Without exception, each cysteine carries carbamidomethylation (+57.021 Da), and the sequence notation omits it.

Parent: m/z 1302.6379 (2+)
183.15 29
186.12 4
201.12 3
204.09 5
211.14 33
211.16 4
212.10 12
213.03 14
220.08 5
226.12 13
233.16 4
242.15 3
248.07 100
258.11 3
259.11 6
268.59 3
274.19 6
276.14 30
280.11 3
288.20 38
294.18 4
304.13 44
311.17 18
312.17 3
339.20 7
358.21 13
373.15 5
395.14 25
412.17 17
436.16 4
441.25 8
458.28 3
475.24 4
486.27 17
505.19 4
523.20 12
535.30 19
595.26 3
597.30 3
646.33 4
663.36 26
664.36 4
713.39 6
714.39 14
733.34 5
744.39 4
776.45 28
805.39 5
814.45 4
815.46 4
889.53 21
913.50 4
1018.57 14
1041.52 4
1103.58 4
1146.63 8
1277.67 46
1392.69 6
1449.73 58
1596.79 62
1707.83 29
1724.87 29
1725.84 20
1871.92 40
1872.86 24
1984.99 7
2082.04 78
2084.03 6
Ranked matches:
  SCFQPLFQFGDMQEIIQNFVR, 99%
Modified residues: only the fixed ones | Theoretical neutral mass: 2603.2301 Da | Precursor mass error: +12.0 ppm | Intensity explained: 72% | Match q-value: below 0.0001 | Source protein: NDRG family member 2 (NDRG2, A0ABI7Y0K3) | Location: 97-117 | Species: Felis catus | Order not fixed by the main ion series: S1-C2, N18-F19, V20-R21
Explained peaks: b2+ at 248.07, y17+ at 2082.04, y13+ at 1596.79, y12+ at 1449.73, y10+ at 1277.67, y15+ at 1871.92, internal PL at 211.14, internal FQ at 276.14, internal PL-CO at 183.15, y14-NH3+ at 1707.83, y14+ at 1724.87, y6+ at 776.45, y5+ at 663.36, b3+ at 395.14, y7+ at 889.53, y4+ at 535.30, internal FQPL at 486.27, y8+ at 1018.57, internal QP at 226.12, internal PLF at 358.21, b4+ at 523.20, y9+ at 1146.63, y16+ at 1984.99, internal QPL at 339.20, y2+ at 274.19, y11+ at 1392.69, a2+ at 220.08, b6+ at 733.34, y17++ at 1041.52, y5-NH3+ at 646.33, internal CFQ at 436.16, b4-H2O+ at 505.19, internal IQ at 242.15, internal QE at 258.11

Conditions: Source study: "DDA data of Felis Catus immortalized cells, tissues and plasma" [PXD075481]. Species sampled: Felis catus. Sample conditions: material: brain tissue; health: healthy. Protease for the digest: trypsin. The measurements used Q Exactive HF as the mass spectrometer and HCD for fragmentation.